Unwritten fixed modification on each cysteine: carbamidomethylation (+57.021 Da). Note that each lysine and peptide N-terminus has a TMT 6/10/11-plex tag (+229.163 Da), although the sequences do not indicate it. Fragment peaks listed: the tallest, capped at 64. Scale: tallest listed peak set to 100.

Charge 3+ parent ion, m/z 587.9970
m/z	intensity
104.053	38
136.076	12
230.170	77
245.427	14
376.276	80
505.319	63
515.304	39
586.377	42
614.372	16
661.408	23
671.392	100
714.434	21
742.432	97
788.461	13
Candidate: DAVVGAVMEGVEK
Certainty: 99%
Other contenders: nothing close
Mods: only the fixed ones
Elemental formula: C71[13C]8H134N16[15N]2O24S
Calculated monoisotopic mass: 1760.9748 Da
Precursor error: -3.2 ppm
Backbone bonds with an ion: 7 of 12
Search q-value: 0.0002
Protein match: Perilipin (plin3, F1QGJ3)
Location: 130-142
Organism: Danio rerio
Neutral mass: 1760.969 Da
Annotation: {"671.39": "b5", "742.43": "b6", "376.28": "y1", "230.17": "cleaved tag", "505.32": "y2", "586.38": "y3-H2O", "515.30": "b3", "104.05": "imm. M", "661.41": "y4", "714.43": "a6", "614.37": "b4"}

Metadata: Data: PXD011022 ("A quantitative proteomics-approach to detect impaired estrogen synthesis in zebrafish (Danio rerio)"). The biological source of the sample is Danio rerio. Sample details: material: liver; time: 21 days exposure. Enzyme used for proteolysis: trypsin. MS/MS acquired on Q Exactive.